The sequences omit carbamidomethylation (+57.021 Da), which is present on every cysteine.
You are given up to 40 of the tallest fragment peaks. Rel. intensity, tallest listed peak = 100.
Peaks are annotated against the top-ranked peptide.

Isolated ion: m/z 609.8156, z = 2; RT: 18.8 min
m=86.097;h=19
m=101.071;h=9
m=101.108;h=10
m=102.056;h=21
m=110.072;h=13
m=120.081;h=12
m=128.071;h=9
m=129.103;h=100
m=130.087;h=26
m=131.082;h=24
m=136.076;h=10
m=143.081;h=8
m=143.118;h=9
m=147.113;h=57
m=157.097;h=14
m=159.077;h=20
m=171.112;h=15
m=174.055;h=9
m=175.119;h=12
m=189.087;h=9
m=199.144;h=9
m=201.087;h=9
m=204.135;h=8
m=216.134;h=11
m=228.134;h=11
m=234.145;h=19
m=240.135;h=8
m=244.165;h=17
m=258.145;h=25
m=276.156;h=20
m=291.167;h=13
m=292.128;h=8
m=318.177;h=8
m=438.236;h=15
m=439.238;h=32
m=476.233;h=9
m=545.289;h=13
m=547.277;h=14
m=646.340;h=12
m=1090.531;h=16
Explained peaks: {"a1": 101.108, "imm(E)": 102.056, "y1-H2O": 129.103, "y1-NH3": 130.087, "y1": 147.113, "b2": 216.134, "y2-H2O": 258.145, "y2": 276.156, "y4": 476.233, "y5": 547.277, "y6": 646.340, "y10": 1090.531}
Top candidate: KSEEVVAAEEK
Estimated probability: 0.99
Other possibilities: none
Modified residues: none; Formula: C51H87N13O21; Calculated monoisotopic mass: 1217.6139 Da; Mass error: +2.2 ppm; Matched intensity: 47%; Bond coverage: 7 of 10

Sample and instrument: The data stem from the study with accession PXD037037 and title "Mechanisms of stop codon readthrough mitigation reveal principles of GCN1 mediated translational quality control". The study covers Caenorhabditis elegans and Homo sapiens. The protein sample was treated with trypsin for digestion. Acquisition details: instrument Q Exactive HF, fragmentation HCD.